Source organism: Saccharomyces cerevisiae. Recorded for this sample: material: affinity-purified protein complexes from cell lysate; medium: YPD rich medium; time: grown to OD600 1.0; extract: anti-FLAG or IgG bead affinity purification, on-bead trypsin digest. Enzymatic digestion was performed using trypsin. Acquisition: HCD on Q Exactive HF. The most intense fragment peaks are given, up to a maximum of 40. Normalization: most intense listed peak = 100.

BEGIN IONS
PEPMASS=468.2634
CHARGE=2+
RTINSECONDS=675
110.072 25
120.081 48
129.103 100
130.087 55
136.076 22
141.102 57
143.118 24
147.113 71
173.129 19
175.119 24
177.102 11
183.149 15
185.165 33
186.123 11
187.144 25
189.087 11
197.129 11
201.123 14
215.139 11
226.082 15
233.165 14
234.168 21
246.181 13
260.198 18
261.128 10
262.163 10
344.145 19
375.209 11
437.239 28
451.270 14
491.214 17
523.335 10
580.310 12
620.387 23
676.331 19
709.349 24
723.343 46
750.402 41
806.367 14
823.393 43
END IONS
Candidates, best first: {"K(+57.02)DDLFIK": 0.40, "(+57.02)-KDDLFIK": 0.35}
The fragments leave the site open.
Precursor neutral mass: 934.512 Da
Fragment matches under the best match:
m/z 120.08: F immonium
m/z 129.10: y1-H2O+
m/z 130.09: y1-NH3+
m/z 147.11: y1+
m/z 260.20: y2+
m/z 344.15: internal-DDL
m/z 491.21: internal-DDLF
m/z 676.33: b5+
m/z 750.40: y6+